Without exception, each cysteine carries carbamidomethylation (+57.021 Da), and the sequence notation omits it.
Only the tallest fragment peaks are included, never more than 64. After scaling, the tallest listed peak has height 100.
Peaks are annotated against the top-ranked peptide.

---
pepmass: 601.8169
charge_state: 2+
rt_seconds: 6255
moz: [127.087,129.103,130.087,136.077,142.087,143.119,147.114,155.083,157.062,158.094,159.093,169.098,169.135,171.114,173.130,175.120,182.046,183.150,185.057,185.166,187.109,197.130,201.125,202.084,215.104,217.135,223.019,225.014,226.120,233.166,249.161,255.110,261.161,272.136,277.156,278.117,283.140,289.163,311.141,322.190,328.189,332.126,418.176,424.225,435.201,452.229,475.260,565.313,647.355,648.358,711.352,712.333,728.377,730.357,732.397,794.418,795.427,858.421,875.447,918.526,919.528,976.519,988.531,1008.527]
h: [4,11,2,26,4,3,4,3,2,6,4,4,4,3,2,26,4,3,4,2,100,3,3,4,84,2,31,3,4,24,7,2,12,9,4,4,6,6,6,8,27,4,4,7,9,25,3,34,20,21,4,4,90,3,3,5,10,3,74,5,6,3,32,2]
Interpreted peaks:
- 175.12: y1 +R
- 289.16: y2 +N
- 452.23: y3 +Y
- 565.31: y4 +I
- 728.38: y5 +Y
- 875.45: y6 +F
- 988.53: y7 +L
- 215.10: b2 +DV
- 328.19: b3 +L
- 475.26: b4 +F
- 158.09: y1-NH3
- 272.14: y2-NH3
- 435.20: y3-NH3
- 711.35: y5-NH3
- 858.42: y6-NH3
- 187.11: a2
- 233.17: internal LF-CO
- 249.16: internal YI-CO
- 261.16: internal LF
- 277.16: internal YI
- 278.12: internal YN
- 311.14: internal FY
- 424.23: internal LFY
- 136.08: immonium Y
Suggested sequence: DVLFYIYNR (99%)
Mods: none | Formula: C58H83N13O15 | Explained intensity: 74% | Peptide ends: one end was not made by the enzyme

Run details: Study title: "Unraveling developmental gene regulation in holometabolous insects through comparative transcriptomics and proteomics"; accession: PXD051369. Sample organism: Bombyx mori. Sample conditions: material: whole animal; time: egg, freshly laid (white); stage: egg. enzyme=trypsin. Peptides were fragmented with HCD and the spectra were recorded on Orbitrap Exploris 480.